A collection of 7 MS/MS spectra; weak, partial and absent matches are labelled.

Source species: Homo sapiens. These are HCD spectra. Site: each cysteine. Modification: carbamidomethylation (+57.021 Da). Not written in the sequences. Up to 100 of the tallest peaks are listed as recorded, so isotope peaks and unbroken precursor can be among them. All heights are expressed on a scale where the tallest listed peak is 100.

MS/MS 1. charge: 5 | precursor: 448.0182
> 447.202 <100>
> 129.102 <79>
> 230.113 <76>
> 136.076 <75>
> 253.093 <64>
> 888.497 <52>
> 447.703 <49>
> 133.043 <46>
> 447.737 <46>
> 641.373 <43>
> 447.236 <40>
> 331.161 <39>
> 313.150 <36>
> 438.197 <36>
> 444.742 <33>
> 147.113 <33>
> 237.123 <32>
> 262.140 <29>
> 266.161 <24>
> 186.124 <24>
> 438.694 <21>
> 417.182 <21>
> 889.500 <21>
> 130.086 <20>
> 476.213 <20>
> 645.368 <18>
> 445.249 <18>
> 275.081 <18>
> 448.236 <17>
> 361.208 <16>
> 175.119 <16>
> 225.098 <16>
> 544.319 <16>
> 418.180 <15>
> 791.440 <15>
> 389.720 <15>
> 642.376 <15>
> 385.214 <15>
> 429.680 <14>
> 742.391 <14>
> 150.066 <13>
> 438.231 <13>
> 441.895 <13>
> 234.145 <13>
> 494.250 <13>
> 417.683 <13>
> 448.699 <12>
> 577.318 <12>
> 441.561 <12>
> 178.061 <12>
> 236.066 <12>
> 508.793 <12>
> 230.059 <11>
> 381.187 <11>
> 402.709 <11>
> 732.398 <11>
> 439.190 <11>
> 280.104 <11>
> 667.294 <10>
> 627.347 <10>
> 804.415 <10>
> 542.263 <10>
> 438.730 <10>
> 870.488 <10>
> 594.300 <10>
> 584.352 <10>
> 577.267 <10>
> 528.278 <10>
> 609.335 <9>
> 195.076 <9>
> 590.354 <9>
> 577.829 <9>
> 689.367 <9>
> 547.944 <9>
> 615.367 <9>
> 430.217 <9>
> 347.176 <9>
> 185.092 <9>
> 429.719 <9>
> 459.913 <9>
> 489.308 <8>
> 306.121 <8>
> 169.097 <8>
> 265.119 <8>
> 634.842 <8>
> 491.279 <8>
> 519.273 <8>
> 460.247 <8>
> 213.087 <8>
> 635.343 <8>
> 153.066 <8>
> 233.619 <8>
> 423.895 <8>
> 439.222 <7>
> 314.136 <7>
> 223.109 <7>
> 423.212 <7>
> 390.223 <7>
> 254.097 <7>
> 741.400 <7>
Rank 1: TQTYTCNVN(+0.98)HKPSNTKVDK [moderate, 75%]; TQTYTCN(+0.98)VNHKPSNTKVDK [very low, 25%]
The doubt is over which residue is modified.
From protein: Immunoglobulin heavy constant gamma 3 (IGHG3, P01860)
Identified fragments, assuming the first: 129.102: y1-18 | 230.113: b2 | 136.076: Imm-Y | 888.497: y8 | 133.043: Imm-C(cam) | 331.161: b3 | 313.150: b3-18 | 444.742: y8^2+ | 147.113: y1 | 262.140: y2 | 889.500: y8 M+1 | 130.086: y1-17 | 476.213: b4-18 | 361.208: y3 | 791.440: y7 | 385.214: y10^3+ | 577.318: y10^2+ | 508.793: y9^2+ | 381.187: N(+0.98)HK internal | 732.398: y13-18^2+ | 627.347: PSNTKV internal | 577.267: b5-18 | 528.278: PSNTK internal | 590.354: y5 | 547.944: y14^3+ | 489.308: y4 | 634.842: y11^2+ | 213.087: b2-17 | 635.343: y11^2+ M+1 | 314.136: b3-17 | 741.400: y13^2+

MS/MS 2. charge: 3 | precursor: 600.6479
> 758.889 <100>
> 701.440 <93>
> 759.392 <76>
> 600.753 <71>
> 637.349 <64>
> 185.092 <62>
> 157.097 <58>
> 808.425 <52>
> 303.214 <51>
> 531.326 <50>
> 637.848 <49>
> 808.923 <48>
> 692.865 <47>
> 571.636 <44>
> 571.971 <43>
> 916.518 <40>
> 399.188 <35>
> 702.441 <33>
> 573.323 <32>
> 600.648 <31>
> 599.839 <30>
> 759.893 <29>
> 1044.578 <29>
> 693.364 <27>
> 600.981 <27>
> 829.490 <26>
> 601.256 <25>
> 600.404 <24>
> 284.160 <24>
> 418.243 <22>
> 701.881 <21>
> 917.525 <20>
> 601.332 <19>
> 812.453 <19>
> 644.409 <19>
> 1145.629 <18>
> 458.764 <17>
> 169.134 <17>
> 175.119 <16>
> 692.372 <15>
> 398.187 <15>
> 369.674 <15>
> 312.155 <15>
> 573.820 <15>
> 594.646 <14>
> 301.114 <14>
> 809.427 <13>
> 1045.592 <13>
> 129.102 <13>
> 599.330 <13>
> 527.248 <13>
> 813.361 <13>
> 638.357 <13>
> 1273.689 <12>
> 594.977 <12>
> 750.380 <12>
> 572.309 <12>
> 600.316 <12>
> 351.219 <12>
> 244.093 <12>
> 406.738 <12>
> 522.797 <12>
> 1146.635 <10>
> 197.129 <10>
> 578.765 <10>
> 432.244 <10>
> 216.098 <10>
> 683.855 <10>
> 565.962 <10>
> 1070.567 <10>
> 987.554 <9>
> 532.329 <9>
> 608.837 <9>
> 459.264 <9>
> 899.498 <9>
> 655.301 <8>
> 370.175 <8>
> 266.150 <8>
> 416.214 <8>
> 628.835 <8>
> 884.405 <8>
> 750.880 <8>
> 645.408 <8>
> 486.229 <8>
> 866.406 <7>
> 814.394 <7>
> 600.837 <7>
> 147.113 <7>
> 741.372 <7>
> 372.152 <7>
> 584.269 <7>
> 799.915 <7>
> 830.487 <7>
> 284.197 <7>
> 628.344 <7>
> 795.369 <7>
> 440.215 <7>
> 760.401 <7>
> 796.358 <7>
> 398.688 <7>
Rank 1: SPVDQGATGASQGLLDRK [very high, 99%]
Calculated mass: 1798.9173 Da | From protein: Syndecan-1 (SDC1, P18827)
Identified fragments: 758.889: y15^2+ | 701.440: y6 | 759.392: y15^2+ M+1 | 637.349: y13^2+ | 185.092: b2 | 157.097: a2 | 808.425: y16^2+ | 303.214: y2 | 531.326: y4 | 637.848: y13^2+ M+1 | 808.923: y16^2+ M+1 | 692.865: y14-17^2+ | 571.636: y17^3+ | 571.971: y17^3+ M+1 | 916.518: y8 | 399.188: b4 | 702.441: y6 M+1 | 573.323: y11^2+ | 600.648: precursor^3+ | 759.893: y15^2+ M+2 | 1044.578: y10 | 693.364: y14-17^2+ M+1 | 600.981: precursor^3+ M+1 | 829.490: y7 | 284.160: b3 | 418.243: y3 | 917.525: y8 M+1 | 644.409: y5 | 1145.629: y11 | 458.764: y8^2+ | 169.134: PV-28 internal | 692.372: y14-18^2+ | 312.155: PVD internal | 573.820: y11^2+ M+1 | 594.646: precursor-18^3+ | 301.114: DQG internal | 809.427: y16^2+ M+2 | 129.102: y1-18 | 527.248: b5 | 1273.689: y13 | 594.977: precursor-18^3+ M+1 | 750.380: y15-17^2+ | 572.309: y17^3+ M+2 | 351.219: y6^2+ | 244.093: DQ internal | 406.738: y7-17^2+ | 522.797: y10^2+ | 1146.635: y11 M+1 | 197.129: PV internal | 216.098: SQ internal | 987.554: y9 | 532.329: y4 M+1 | 608.837: y12^2+ | 459.264: y8^2+ M+1 | 899.498: y8-17 | 655.301: b7 | 266.150: b3-18 | 628.835: y13-17^2+ | 884.405: b10 | 750.880: y15-17^2+ M+1 | 645.408: y5 M+1 | 866.406: b10-18 | 147.113: y1 | 372.152: DQGA internal | 584.269: b6 | 799.915: y16-17^2+ | 830.487: y7 M+1 | 284.197: GLL internal | 628.344: y13-18^2+ | 795.369: b9-18 | 440.215: PVDQ internal | 760.401: y15^2+ M+3

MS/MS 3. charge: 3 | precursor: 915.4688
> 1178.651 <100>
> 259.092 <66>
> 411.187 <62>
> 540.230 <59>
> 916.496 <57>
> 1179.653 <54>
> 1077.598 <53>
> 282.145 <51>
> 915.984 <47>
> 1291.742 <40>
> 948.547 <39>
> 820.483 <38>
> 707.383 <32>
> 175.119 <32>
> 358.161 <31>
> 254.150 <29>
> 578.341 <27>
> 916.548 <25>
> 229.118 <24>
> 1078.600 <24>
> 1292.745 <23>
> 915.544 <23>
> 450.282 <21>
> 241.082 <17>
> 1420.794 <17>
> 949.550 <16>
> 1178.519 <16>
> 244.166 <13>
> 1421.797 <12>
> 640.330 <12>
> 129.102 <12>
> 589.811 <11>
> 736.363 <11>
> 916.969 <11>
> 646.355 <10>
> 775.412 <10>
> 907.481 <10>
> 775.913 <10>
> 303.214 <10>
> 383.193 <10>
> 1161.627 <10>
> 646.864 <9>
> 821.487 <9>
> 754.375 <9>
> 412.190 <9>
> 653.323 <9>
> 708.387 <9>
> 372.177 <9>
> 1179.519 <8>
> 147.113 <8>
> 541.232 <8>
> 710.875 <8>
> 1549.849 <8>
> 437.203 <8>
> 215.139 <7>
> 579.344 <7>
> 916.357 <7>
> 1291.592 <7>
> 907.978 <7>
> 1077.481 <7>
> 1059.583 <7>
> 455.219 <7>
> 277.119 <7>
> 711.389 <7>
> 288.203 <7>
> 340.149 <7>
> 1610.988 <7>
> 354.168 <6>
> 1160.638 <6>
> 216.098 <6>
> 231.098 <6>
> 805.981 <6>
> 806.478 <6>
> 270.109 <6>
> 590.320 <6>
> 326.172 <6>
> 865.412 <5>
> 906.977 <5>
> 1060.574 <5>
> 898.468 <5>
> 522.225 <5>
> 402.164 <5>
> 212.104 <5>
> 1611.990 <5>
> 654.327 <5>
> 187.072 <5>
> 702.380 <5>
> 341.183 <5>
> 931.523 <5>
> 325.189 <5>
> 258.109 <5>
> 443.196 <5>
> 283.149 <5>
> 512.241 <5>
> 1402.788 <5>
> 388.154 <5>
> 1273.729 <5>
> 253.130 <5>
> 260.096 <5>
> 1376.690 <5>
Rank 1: EM(+15.99)RQKHAQAVEELTEQLEQFKR [very high, 99%]
Calculated mass: 2743.3712 Da | From protein: Myosin-11 (MYH11, P35749)
Identified fragments: 707.383: y5 | 175.119: y1 | 578.341: y4 | 450.282: y3 | 589.811: y9^2+ | 646.355: y10^2+ | 303.214: y2 | 708.387: y5 M+1 | 710.875: y11^2+ | 579.344: y4 M+1

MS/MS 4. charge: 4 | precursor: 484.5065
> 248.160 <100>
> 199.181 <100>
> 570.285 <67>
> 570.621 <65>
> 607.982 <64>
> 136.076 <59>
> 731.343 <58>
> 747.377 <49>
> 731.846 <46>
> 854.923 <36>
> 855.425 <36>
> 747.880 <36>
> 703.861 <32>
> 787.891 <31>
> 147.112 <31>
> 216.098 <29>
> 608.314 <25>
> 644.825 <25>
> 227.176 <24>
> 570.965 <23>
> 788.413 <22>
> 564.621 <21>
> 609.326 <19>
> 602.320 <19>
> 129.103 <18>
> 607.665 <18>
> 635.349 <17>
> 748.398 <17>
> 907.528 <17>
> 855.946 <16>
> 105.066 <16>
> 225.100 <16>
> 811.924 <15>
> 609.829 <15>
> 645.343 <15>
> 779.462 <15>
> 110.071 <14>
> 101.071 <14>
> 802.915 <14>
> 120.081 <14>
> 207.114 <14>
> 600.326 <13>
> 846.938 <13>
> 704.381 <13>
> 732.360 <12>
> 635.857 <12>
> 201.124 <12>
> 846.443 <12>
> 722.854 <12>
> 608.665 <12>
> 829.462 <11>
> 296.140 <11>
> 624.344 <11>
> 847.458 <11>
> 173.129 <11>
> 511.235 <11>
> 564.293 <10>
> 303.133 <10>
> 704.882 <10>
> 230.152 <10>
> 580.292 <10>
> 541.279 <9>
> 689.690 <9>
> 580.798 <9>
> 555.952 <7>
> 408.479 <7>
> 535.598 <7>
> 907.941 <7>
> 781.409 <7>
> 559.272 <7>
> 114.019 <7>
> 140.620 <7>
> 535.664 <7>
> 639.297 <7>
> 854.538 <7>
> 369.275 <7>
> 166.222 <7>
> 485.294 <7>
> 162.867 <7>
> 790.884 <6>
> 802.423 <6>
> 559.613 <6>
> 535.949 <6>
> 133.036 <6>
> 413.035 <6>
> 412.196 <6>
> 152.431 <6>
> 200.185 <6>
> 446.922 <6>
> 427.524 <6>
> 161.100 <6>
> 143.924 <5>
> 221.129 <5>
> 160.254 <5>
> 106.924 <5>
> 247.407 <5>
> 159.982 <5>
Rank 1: LLSQSHAYQQFLRDTK [high, 90%]
Calculated mass: 1934.0010 Da | From protein: Spectrin beta chain, non-erythrocytic 1 (SPTBN1, Q01082)
Identified fragments: 248.160: y2 | 199.181: a2 | 570.285: y14^3+ | 570.621: y14^3+ M+1 | 607.982: y15^3+ | 136.076: Imm-Y | 747.377: y12^2+ | 854.923: y14^2+ | 855.425: y14^2+ M+1 | 747.880: y12^2+ M+1 | 703.861: y11^2+ | 147.112: y1 | 216.098: SQ internal | 608.314: y15^3+ M+1 | 227.176: b2 | 129.103: y1-18 | 225.100: SH internal | 110.071: Imm-H | 101.071: Imm-Q | 120.081: Imm-F | 201.124: LS internal | 173.129: LS-28 internal | 230.152: y2-18 | 541.279: y13^3+ | 200.185: a2 M+1

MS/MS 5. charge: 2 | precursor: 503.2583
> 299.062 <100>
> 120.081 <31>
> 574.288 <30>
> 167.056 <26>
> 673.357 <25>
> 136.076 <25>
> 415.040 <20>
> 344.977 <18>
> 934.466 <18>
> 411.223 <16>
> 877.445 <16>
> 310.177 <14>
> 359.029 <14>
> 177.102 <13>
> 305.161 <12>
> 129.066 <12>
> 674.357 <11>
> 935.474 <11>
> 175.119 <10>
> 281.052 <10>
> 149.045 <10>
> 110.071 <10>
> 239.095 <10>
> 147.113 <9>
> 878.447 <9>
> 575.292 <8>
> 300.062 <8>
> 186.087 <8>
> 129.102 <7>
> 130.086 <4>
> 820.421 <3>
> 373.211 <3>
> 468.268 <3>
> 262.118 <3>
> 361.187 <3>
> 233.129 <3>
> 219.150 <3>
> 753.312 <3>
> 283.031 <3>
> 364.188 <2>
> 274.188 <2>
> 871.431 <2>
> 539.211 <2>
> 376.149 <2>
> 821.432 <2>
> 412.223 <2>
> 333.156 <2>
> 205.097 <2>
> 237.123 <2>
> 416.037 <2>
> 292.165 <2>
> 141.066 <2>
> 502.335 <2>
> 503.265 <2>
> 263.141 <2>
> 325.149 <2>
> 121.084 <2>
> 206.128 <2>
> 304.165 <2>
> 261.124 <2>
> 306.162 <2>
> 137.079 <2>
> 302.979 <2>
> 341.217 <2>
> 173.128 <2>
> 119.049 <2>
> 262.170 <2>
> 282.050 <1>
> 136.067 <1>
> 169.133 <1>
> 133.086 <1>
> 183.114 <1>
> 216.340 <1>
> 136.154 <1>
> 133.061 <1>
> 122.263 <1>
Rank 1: AGGFVYTYK [very high, 99%]
Calculated mass: 1004.4967 Da | From protein: Splicing factor 3B subunit 3 (SF3B3, Q15393)
Identified fragments: 120.081: Imm-F | 574.288: y4 | 673.357: y5 | 136.076: Imm-Y | 934.466: y8 | 411.223: y3 | 877.445: y7 | 310.177: y2 | 305.161: a4 | 129.066: b2 | 674.357: y5 M+1 | 935.474: y8 M+1 | 147.113: y1 | 878.447: y7 M+1 | 575.292: y4 M+1 | 186.087: b3 | 129.102: y1-18 | 130.086: y1-17 | 820.421: y6 | 262.118: GGF internal | 361.187: GGFV internal | 364.188: VYT internal | 821.432: y6 M+1 | 412.223: y3 M+1 | 333.156: b4 | 292.165: y2-18 | 121.084: Imm-F M+1 | 304.165: GFV internal | 306.162: a4 M+1 | 137.079: Imm-Y M+1

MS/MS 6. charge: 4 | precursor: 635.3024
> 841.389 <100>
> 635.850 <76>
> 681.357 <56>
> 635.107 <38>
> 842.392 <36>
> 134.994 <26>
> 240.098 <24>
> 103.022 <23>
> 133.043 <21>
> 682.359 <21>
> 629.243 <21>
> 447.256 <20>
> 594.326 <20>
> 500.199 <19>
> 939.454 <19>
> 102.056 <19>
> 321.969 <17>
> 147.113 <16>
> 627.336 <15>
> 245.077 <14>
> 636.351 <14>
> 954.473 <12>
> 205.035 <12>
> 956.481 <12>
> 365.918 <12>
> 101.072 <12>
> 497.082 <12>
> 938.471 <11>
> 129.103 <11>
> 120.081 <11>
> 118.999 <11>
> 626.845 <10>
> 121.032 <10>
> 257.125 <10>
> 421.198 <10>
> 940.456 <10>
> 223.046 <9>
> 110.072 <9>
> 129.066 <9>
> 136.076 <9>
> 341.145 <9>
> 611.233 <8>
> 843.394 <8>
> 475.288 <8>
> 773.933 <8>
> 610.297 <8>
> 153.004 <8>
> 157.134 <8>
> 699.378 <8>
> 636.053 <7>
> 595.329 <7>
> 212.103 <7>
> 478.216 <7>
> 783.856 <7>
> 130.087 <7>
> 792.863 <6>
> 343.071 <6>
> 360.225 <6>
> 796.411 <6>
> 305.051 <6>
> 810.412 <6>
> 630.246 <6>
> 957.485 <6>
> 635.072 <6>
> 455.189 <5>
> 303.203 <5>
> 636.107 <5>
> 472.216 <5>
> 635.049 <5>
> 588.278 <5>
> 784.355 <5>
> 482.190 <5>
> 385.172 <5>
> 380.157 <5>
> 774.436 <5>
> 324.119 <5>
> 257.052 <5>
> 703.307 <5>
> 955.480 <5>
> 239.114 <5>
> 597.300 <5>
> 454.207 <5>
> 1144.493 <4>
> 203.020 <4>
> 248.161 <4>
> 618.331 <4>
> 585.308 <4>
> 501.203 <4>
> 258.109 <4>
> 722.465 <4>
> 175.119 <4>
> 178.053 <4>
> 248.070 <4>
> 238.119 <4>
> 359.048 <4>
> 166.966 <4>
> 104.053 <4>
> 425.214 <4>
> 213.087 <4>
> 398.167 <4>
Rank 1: DQ(+0.98)VKVKQEPGTEDEICSFSGGVK [high, 90%]
Calculated mass: 2537.1955 Da | From protein: E3 ubiquitin-protein ligase TRIM33 (TRIM33, Q9UPN9)
Identified fragments: 841.389: y8 | 681.357: y7 | 842.392: y8 M+1 | 133.043: Imm-C(cam) | 682.359: y7 M+1 | 629.243: PGTEDE internal | 447.256: y5 | 594.326: y6 | 500.199: PGTED internal | 102.056: Imm-E | 147.113: y1 | 245.077: b2 | 954.473: y9 | 101.072: Imm-Q | 129.103: y1-18 | 120.081: Imm-F | 421.198: y8^2+ | 843.394: y8 M+2 | 595.329: y6 M+1 | 130.087: y1-17 | 360.225: y4 | 630.246: PGTEDE internal M+1 | 303.203: y3 | 385.172: EPGT internal | 955.480: y9 M+1 | 501.203: PGTED internal M+1

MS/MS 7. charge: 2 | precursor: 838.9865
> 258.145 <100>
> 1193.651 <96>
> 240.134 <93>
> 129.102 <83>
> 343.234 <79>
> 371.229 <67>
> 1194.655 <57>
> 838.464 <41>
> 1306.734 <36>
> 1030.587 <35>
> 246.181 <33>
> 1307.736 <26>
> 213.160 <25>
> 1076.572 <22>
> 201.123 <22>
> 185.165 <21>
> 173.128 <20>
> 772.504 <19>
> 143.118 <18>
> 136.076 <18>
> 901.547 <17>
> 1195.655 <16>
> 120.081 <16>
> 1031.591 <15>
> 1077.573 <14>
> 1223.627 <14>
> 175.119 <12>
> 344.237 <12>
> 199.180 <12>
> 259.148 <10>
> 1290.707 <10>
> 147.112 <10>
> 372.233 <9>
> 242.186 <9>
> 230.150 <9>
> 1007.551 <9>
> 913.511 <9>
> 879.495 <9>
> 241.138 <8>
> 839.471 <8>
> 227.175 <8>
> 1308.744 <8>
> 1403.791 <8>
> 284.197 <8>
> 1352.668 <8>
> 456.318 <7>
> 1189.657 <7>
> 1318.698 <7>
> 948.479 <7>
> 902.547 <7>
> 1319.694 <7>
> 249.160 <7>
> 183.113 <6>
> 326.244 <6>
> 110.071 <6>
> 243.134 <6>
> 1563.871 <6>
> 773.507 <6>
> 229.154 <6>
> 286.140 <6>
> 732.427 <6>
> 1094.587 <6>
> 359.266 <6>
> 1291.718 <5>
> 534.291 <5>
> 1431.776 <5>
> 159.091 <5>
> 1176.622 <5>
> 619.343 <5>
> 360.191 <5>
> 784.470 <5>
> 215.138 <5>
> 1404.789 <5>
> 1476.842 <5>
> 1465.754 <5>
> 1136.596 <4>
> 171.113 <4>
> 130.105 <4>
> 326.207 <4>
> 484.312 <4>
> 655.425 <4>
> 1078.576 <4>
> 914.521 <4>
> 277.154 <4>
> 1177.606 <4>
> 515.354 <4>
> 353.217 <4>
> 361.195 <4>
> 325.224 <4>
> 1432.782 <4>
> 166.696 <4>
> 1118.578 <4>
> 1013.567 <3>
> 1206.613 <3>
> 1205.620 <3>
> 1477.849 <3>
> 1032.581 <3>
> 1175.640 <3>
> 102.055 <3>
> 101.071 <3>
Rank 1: ISGLIYEETRGVLKV [very high, 99%]
Calculated mass: 1675.9509 Da | From protein: Histone H4 (H4C1, P62805)
Identified fragments: 258.145: b3 | 1193.651: y10 | 240.134: b3-18 | 343.234: a4 | 371.229: b4 | 1194.655: y10 M+1 | 1306.734: y11 | 1030.587: y9 | 246.181: y2 | 1307.736: y11 M+1 | 213.160: VL internal | 201.123: b2 | 185.165: VL-28 internal | 173.128: a2 | 772.504: y7 | 143.118: GL-28 internal | 136.076: Imm-Y | 901.547: y8 | 1195.655: y10 M+2 | 1031.591: y9 M+1 | 344.237: a4 M+1 | 199.180: LI-28 internal | 259.148: b3 M+1 | 1290.707: a12 | 372.233: b4 M+1 | 242.186: LK internal | 230.150: a3 | 241.138: b3-18 M+1 | 227.175: LI internal | 1308.744: y11 M+2 | 1403.791: a13 | 284.197: GLI internal | 456.318: a5 | 1318.698: b12 | 902.547: y8 M+1 | 1319.694: b12 M+1 | 249.160: IY-28 internal | 183.113: b2-18 | 1563.871: y14 | 773.507: y7 M+1 | 229.154: y2-17 | 359.266: y3 | 1291.718: a12 M+1 | 1431.776: b13 | 1176.622: y10-17 | 1404.789: a13 M+1 | 1476.842: y13 | 171.113: GL internal | 484.312: b5 | 277.154: IY internal | 515.354: y5 | 353.217: b4-18 | 1432.782: b13 M+1 | 1013.567: y9-17 | 1477.849: y13 M+1 | 1175.640: y10-18 | 102.055: Imm-E